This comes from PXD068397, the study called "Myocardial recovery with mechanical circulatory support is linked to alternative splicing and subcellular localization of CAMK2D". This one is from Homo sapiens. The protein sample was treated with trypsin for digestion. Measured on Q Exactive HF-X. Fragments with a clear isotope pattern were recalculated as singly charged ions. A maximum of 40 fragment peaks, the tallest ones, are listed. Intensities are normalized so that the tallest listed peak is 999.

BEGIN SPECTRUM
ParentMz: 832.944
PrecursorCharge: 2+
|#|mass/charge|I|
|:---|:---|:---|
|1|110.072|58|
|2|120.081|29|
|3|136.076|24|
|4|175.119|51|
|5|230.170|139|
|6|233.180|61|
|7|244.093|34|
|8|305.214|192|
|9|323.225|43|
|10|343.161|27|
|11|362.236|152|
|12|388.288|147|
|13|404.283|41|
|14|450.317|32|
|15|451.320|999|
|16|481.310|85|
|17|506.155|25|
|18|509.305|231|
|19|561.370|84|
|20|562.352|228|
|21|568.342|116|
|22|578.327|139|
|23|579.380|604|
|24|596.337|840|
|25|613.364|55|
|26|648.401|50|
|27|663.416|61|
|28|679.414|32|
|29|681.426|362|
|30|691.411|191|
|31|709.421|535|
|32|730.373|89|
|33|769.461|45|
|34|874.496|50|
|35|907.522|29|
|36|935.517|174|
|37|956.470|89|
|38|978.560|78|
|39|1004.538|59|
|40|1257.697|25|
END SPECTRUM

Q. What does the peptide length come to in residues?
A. 9 residues long.

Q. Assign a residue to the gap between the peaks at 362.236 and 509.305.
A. For a gap of 147.069, the match is phenylalanine (F), with residue mass 147.068.

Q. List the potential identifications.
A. {"[TMTpro]-GFSIPEC[Trioxidation]QK[TMTpro]": "90%"}

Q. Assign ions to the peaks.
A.
- 120.081: imm(F)
- 305.214: cleaved tag
- 362.236: b1
- 451.320: y1
- 481.310: a2
- 506.155: internal PEC[Trioxidation]Q
- 509.305: b2
- 561.370: y2-H2O
- 562.352: y2-NH3
- 568.342: a3
- 578.327: b3-H2O
- 579.380: y2
- 596.337: b3
- 681.426: a4
- 691.411: b4-H2O
- 709.421: b4
- 730.373: y3
- 907.522: a6
- 935.517: b6
- 956.470: y5